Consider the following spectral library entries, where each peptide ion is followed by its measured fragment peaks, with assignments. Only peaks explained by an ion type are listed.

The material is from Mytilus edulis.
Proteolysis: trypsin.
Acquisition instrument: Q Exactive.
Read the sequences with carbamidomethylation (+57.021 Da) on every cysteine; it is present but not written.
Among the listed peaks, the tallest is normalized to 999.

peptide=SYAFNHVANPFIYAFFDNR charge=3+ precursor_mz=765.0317
171.111   88 VA internal
175.118   323 y1
217.133   319 PF-28 internal
223.107   311 a2
235.107   112 YA internal
245.128   86 PF internal
289.161   443 y2
551.255   506 y4
698.326   424 y5
720.310   174 b6
769.359   516 y6
819.377   117 b7
890.410   98 b8
932.422   999 y7
987.425   124 b9-17
1004.456   601 b9
1045.504   336 y8
1248.575   146 b11
Confidence in the match: 0.99

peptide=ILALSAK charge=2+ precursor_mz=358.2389
84.081   89 Imm-K-17
86.096   999 Imm-L/I
129.102   135 y1-18
130.086   44 y1-17
147.112   90 y1
157.133   35 LA-28 internal
185.128   50 LA internal
199.180   191 a2
200.140   16 y2-18
201.122   99 y2-17
218.149   75 y2
227.175   46 b2
254.148   35 ALS-18 internal
272.158   28 ALS internal
305.180   136 y3
418.266   58 y4
471.292   17 y5-18
489.301   194 y5
602.385   114 y6
Confidence in the match: 0.99

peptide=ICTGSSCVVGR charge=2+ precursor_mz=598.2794
86.096   999 Imm-L/I
133.043   77 Imm-C(cam)
175.118   202 y1
232.139   78 y2
246.126   40 a2
274.121   110 b2
331.206   96 y3
452.719   70 y9-18^2+
541.735   26 y10^2+
590.303   44 y5
677.334   116 y6
764.377   137 y7
821.391   329 y8
904.417   32 y9-18
922.436   786 y9
1082.463   151 y10
Confidence in the match: 0.99

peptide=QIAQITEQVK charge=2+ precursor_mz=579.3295
84.045   480 Imm-E-18
84.081   369 Imm-K-17
86.096   522 Imm-L/I
101.071   470 a1
102.055   150 Imm-E
129.102   568 y1-18
130.086   226 y1-17
147.112   415 y1
200.102   416 AQ internal
214.154   999 a2
224.138   210 b2-18
225.123   121 b2-17
231.095   93 TE internal
240.096   118 EQ-18 internal
242.148   165 b2
246.180   175 y2
258.109   90 EQ internal
295.176   103 b3-18
296.158   184 b3-17
313.185   259 b3
356.228   112 y3-18
357.211   181 y3-17
359.155   216 TEQ internal
374.239   130 y3
414.233   135 y7-18^2+
423.234   159 y7^2+
424.215   110 b4-17
472.238   112 QITE internal
485.272   74 y4-18
503.282   182 y4
536.315   73 b5-18
570.324   319 p-18^2+
587.295   76 y5-17
604.328   654 y5
717.411   483 y6
766.407   103 b7-18
828.441   235 y7-17
845.468   138 y7
894.467   180 b8-18
916.505   607 y8
Confidence in the match: 0.99

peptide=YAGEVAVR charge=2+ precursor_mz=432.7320
72.081   118 Imm-V
84.044   58 Imm-E-18
102.055   47 Imm-E
136.075   999 Imm-Y
158.092   31 y1-17
171.112   22 VA internal
175.118   218 y1
187.071   34 GE internal
201.123   101 EV-28 internal
207.112   377 a2
229.117   23 EV internal
235.107   77 b2
257.160   35 y2-17
258.106   12 AGE internal
274.186   20 y2
286.138   33 GEV internal
292.128   25 b3
328.197   31 y3-17
345.224   81 y3
357.176   45 AGEV internal
444.292   164 y4
573.335   33 y5
630.354   441 y6
701.390   246 y7
Confidence in the match: 0.99

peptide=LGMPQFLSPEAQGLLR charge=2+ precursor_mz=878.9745
175.119   119 y1
198.123   114 PQ-28 internal
201.087   55 EA internal
201.122   37 LS internal
226.118   595 PQ internal
373.187   336 PQF internal
389.220   26 QFL internal
486.270   103 PQFL internal
573.307   34 PQFLS internal
586.369   59 y5
657.407   183 y6
674.331   29 b6
719.890   29 y13-17^2+
728.398   74 y13^2+
883.500   908 y8
970.532   999 y9
1083.618   548 y10
1230.687   594 y11
1358.749   114 y12
1455.797   129 y13
1456.802   200 y13 13C
Confidence in the match: 0.99